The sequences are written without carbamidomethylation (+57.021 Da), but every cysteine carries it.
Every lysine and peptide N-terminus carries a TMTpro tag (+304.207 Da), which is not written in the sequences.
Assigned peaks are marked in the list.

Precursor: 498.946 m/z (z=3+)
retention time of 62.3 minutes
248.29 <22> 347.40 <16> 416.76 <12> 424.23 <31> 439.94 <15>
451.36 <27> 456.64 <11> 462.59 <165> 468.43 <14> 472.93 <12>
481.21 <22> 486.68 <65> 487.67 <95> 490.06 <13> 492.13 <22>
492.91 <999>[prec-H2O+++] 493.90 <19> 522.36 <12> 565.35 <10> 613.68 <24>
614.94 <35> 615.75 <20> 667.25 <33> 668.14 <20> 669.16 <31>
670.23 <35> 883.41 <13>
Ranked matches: {"LFQSNDPTLR": "60%"}
Precursor neutral mass: 1493.816 Da

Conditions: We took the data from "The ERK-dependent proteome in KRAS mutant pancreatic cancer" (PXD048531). The sample originates from Homo sapiens. Experimental condition: material: cultured cells; health: pancreatic ductal adenocarcinoma (KRAS mutant); extract: total peptides (global proteome); multiplexed conditions: SCH772984 1 uM vs vehicle (DMSO), 1 h and 24 h; fraction: 8. The protein sample was treated with trypsin for digestion. Instrument: Orbitrap Fusion Lumos; fragmentation: CID. Fragments were measured at unit resolution, so match them within 0.5 m/z.